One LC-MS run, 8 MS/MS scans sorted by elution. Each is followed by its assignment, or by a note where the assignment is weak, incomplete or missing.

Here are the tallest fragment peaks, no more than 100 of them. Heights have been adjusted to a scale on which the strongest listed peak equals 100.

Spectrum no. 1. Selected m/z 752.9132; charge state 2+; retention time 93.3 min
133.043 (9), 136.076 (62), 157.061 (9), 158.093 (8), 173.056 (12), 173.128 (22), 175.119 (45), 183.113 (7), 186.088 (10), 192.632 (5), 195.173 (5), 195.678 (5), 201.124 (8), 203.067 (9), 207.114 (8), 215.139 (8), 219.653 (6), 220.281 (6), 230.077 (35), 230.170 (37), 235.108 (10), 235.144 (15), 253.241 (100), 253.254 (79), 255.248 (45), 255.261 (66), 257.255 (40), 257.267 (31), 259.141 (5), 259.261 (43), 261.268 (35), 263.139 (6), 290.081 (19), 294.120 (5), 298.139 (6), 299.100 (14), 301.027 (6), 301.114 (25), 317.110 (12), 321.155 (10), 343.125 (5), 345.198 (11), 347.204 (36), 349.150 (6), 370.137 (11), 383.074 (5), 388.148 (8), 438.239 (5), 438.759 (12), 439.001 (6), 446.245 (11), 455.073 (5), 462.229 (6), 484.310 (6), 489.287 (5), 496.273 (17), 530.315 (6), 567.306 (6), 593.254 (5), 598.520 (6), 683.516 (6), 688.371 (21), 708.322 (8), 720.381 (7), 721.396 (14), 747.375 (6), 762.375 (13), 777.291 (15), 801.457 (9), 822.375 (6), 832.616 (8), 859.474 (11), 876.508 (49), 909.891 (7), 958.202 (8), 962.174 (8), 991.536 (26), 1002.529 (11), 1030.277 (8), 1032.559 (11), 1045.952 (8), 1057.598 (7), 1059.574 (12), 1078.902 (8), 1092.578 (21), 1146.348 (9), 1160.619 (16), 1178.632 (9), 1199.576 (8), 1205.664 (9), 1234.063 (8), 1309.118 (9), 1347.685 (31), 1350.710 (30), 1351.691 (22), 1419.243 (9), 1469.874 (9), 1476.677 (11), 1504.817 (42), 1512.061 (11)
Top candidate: [TMT6plex]-DTLEISNVQTR
Estimated probability: 75%
Peak annotations:
ion	m/z
y1-NH3	158.09
y1	175.12
intact tag	230.17
y2-NH3	259.14
b1	345.20
b2	446.25
b4	688.37
b5	801.46
b7	1002.53
y9	1059.57
y10	1160.62
prec	1504.82

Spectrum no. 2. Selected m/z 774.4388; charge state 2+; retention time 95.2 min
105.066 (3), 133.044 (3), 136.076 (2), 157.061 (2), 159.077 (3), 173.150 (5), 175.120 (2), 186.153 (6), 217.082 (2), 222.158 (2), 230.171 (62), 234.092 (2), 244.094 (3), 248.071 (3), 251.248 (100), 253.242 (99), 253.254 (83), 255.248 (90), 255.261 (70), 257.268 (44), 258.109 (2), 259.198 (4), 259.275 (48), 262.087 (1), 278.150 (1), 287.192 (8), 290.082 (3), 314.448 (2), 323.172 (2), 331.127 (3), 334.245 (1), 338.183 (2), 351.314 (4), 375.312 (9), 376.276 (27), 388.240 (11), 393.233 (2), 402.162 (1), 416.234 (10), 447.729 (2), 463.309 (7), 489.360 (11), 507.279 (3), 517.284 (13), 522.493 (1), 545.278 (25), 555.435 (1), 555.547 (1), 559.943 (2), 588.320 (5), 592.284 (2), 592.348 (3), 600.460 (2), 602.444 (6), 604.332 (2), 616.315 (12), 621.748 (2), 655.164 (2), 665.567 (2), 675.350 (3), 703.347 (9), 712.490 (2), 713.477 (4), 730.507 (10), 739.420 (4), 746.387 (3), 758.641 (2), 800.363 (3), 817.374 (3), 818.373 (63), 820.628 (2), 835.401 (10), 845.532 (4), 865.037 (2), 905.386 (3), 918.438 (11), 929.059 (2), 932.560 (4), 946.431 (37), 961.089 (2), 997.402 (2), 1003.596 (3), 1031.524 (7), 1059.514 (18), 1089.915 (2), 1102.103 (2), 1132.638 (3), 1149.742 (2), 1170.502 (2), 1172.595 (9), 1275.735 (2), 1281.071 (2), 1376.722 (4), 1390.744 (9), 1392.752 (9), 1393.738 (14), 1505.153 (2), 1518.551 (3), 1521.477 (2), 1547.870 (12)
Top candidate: [TMT6plex]-GEEASDQLLK[TMT6plex]
Estimated probability: 99%
Explained intensity: 36% | Backbone bonds with an ion: 9 of 9 | Protein's organism: Mytilus galloprovincialis | Residues whose order the peaks leave open: none
Peak annotations:
ion	m/z
intact tag	230.17
a1	259.20
b1	287.19
SDQ internal	331.13
y1	376.28
a2	388.24
ASDQ internal	402.16
b2	416.23
y2	489.36
a3	517.28
b3	545.28
a4	588.32
y3	602.44
b4	616.32
a5	675.35
b5	703.35
y4-H2O	712.49
y4-NH3	713.48
y4	730.51
b6-H2O	800.36
b6	818.37
y5	845.53
a7	918.44
y6	932.56
b7	946.43
y7	1003.60
a8	1031.52
b8	1059.51
y8	1132.64
b9	1172.60
prec	1547.87

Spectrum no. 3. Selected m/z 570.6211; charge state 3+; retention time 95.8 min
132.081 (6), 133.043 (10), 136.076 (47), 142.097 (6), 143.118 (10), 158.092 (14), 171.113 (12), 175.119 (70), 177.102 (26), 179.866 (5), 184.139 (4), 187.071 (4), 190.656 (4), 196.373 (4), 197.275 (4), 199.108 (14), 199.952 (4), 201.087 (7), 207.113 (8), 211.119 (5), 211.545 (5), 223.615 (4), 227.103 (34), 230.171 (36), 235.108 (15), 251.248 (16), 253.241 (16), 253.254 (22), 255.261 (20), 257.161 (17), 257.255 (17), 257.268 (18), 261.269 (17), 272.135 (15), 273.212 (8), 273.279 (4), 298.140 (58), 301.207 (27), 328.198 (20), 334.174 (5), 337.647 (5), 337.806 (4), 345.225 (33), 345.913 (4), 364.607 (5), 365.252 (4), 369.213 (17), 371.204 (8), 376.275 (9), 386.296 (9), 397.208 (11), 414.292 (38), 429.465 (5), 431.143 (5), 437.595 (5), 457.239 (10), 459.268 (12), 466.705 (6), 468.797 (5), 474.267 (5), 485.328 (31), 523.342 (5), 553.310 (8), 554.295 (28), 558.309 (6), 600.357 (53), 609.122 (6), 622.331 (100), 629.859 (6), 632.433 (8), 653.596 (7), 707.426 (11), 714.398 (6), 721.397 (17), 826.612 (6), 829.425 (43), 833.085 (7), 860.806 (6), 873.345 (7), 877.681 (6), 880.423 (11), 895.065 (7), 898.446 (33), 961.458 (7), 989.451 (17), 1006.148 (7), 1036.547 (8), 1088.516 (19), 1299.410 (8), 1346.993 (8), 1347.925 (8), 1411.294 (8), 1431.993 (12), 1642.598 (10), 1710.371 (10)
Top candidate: [TMT6plex]-ALADNDC[Carbamidomethyl]VYAVNR
Estimated probability: 99%
Explained intensity: 43% | Backbone bonds with an ion: 10 of 12 | Protein's organism: Mytilus galloprovincialis | Residues whose order the peaks leave open: A10-N12
Peak annotations:
ion	m/z
C(cam) immonium	133.04
Y immonium	136.08
y1-NH3	158.09
y1	175.12
intact tag	230.17
y2-NH3	272.14
a1	273.21
b1	301.21
VYA internal	334.17
y3-NH3	371.20
a2	386.30
b2	414.29
y4	459.27
b3	485.33
b4	600.36
y5	622.33
b5	714.40
y6	721.40
b6	829.43
a7	961.46
b7	989.45
b8	1088.52

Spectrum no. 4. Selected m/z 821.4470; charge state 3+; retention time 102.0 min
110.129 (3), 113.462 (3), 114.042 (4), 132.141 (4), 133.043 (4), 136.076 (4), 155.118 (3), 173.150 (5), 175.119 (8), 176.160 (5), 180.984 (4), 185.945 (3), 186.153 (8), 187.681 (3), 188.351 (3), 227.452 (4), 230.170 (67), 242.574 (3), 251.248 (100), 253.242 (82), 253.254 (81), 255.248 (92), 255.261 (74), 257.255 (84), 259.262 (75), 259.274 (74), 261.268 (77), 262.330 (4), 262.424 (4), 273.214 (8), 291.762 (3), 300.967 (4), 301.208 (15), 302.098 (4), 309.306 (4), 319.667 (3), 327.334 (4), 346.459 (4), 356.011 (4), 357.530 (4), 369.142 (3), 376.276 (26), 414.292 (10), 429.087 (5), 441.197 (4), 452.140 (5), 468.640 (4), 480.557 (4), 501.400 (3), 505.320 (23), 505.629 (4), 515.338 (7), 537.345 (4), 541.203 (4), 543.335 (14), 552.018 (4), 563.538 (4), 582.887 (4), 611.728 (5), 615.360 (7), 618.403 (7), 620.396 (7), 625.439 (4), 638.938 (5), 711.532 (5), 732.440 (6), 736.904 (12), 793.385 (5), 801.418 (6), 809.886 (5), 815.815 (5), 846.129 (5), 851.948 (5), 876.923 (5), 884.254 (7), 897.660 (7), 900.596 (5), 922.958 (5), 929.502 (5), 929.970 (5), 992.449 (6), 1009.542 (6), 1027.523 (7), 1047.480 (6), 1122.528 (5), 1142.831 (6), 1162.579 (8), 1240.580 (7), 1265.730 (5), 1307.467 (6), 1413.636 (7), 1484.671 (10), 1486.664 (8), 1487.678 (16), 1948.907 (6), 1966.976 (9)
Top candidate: [TMT6plex]-ALEK[TMT6plex]AEEAGDEENIEK[TMT6plex]
Estimated probability: 90%
Explained intensity: 17% | Backbone bonds with an ion: 12 of 15 | Residues whose order the peaks leave open: A5-E7, G9-D10
Peak annotations:
ion	m/z
intact tag	230.17
a1	273.21
b1	301.21
y1	376.28
b2	414.29
y2	505.32
a3	515.34
b3	543.34
b7++	615.36
y3	618.40
y4	732.44
b10++	736.90
b11++	801.42
b4	900.60
y8	1162.58

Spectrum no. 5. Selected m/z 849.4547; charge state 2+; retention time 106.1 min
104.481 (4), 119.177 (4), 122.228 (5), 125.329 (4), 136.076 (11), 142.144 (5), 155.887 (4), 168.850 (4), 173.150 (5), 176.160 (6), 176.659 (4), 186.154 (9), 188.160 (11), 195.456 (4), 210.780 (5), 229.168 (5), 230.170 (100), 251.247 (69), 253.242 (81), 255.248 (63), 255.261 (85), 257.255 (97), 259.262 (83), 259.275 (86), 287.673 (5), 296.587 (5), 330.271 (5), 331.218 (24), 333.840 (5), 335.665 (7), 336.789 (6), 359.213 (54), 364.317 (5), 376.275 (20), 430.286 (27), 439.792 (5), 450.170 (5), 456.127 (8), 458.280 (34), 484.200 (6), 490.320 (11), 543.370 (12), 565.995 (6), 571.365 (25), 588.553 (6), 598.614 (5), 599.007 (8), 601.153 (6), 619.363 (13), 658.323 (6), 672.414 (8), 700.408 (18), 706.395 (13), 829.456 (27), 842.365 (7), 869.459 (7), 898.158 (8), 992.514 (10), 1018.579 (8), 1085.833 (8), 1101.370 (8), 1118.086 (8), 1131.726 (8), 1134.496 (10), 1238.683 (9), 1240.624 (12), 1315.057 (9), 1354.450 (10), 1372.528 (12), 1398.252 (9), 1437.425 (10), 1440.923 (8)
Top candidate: [TMT6plex]-EVLEEYSENK[TMT6plex]
Estimated probability: 99%
Explained intensity: 33% | Backbone bonds with an ion: 9 of 9 | Protein's organism: Mytilus galloprovincialis | Residues whose order the peaks leave open: none
Peak annotations:
ion	m/z
Y immonium	136.08
intact tag	230.17
a1	331.22
b1	359.21
y1	376.28
a2	430.29
b2	458.28
y2	490.32
a3	543.37
b3	571.37
y3	619.36
a4	672.41
b4	700.41
y4	706.40
b5	829.46
y5	869.46
b6	992.51
y8	1240.62

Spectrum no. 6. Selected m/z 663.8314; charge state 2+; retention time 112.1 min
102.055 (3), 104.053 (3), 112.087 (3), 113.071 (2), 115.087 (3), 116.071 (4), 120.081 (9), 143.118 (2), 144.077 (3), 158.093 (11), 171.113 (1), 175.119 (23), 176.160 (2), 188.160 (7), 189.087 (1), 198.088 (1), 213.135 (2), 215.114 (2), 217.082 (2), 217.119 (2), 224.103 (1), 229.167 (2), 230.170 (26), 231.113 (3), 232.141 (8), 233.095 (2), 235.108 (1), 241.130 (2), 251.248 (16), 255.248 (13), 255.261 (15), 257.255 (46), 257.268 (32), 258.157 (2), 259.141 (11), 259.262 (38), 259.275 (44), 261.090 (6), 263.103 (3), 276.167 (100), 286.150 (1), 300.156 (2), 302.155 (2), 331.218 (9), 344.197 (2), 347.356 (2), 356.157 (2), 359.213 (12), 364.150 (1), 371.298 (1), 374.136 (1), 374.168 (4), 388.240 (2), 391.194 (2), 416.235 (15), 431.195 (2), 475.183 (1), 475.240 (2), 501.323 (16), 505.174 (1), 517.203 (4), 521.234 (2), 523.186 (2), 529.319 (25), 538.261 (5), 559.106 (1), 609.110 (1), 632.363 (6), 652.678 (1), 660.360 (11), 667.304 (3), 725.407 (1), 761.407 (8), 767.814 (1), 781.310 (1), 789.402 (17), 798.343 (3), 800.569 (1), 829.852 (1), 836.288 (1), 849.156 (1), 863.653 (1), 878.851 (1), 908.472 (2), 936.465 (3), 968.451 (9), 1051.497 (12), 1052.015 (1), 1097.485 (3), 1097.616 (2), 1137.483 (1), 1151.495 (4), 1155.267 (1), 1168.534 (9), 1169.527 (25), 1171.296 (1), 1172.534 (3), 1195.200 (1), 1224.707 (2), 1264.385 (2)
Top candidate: [TMT6plex]-EGIMEFDTR
Estimated probability: 99%
Explained intensity: 53% | Backbone bonds with an ion: 8 of 8 | Protein's organism: Mytilus galloprovincialis | Residues whose order the peaks leave open: none
Peak annotations:
ion	m/z
E immonium	102.06
M immonium	104.05
R-NH3 immonium	112.09
F immonium	120.08
GI-CO internal	143.12
y1-NH3	158.09
GI internal	171.11
y1	175.12
DT-CO internal	189.09
DT internal	217.08
intact tag	230.17
ME-CO internal	233.10
FD-CO internal	235.11
y2-H2O	258.16
y2-NH3	259.14
ME internal	261.09
FD internal	263.10
y2	276.17
GIM internal	302.16
a1	331.22
b1	359.21
FDT internal	364.15
y3-NH3	374.17
a2	388.24
y3	391.19
b2	416.24
GIME internal	431.20
a3	501.32
y4-NH3	521.23
MEFD internal	523.19
b3	529.32
y4	538.26
a4	632.36
b4	660.36
y5	667.30
a5	761.41
b5	789.40
y6	798.34
a6	908.47
b6	936.47
y8	968.45
b7	1051.50

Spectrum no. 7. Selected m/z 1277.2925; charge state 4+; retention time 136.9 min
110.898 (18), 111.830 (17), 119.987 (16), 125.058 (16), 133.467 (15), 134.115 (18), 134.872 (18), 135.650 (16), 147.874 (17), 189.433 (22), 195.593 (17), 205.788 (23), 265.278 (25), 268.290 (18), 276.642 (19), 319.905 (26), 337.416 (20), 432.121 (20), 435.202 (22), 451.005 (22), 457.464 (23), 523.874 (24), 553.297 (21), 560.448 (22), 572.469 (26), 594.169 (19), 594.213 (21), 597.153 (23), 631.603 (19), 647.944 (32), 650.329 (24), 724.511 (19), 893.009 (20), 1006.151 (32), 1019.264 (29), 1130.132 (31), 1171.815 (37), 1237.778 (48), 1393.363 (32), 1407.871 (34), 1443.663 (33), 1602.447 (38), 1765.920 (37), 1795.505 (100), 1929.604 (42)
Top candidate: no reliable match

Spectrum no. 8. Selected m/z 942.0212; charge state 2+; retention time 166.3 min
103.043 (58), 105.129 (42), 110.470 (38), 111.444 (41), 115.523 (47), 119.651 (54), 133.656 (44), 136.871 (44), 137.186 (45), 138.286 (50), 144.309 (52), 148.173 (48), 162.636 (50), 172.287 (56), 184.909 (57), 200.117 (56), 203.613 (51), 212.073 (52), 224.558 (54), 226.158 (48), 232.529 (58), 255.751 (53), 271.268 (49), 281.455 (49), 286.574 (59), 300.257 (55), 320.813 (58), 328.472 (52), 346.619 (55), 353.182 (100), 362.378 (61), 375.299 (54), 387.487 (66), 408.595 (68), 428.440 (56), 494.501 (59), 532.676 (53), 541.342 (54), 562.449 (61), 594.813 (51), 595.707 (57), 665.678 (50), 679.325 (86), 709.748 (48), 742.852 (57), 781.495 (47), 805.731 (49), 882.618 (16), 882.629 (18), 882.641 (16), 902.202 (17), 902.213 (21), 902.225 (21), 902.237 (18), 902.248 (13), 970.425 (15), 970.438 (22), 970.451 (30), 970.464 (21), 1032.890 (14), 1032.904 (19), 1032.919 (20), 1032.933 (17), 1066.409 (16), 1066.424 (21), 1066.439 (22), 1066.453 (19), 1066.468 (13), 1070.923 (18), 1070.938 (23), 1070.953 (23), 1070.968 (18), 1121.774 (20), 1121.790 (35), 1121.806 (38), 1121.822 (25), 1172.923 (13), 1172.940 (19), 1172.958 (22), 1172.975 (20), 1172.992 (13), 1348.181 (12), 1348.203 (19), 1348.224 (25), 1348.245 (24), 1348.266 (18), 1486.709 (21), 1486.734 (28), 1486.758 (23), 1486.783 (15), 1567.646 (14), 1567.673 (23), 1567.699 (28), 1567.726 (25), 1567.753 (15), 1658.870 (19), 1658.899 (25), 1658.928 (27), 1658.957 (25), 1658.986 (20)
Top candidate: unidentified

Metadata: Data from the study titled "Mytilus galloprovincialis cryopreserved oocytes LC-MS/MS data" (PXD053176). The sample is from Mytilus galloprovincialis. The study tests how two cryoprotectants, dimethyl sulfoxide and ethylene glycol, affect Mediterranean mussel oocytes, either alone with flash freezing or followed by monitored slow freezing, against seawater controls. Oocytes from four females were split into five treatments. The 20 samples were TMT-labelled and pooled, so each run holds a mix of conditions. The sample: material: oocytes; multiplexed conditions: seawater control, DMSO 1.5 M, ethylene glycol 1.5 M, each cryoprotectant with flash freezing or monitored slow freezing; fraction: 2. enzyme=trypsin. These spectra were measured on LTQ Orbitrap Elite.